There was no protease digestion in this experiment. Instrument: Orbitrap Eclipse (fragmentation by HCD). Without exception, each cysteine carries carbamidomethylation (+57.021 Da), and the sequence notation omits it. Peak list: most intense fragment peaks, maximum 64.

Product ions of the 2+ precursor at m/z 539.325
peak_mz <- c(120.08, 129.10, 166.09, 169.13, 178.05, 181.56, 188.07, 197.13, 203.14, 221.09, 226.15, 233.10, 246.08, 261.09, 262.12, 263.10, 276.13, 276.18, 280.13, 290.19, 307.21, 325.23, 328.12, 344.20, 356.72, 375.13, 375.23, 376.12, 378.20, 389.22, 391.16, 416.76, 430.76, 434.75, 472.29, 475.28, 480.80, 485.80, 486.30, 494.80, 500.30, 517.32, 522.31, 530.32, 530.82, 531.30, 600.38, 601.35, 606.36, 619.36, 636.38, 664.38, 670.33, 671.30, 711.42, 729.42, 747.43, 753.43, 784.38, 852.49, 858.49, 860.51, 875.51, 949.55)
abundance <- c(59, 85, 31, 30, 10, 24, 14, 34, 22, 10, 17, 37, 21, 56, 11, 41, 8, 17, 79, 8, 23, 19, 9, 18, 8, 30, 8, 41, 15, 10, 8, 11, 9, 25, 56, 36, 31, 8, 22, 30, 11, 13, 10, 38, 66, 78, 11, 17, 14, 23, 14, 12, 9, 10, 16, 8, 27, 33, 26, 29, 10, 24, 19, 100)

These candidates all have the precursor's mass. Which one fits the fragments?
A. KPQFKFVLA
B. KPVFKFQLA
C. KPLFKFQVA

The answer is KPVFKFQLA, option B. Ion matches (b and y): 7 for A, 12 for B and 5 for C.

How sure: secure
Explained peaks:
ion	m/z
y8+	949.55
parent-NH3++	530.82
imm F	120.08
b4+	472.29
parent-H2O++	530.32
y8++	475.28
y6+	753.43
b8++	494.80
y7+	852.49
b3-H2O+	307.21
y2+	203.14
b8-NH3++	486.30
b3+	325.23
b7+	875.51
PVF internal	344.20
b2+	226.15
y5+	606.36
KFQL internal	517.32
b5+	600.38
VFKF internal	522.31
b7-NH3+	858.49
FQL internal	389.22
b8-H2O++	485.80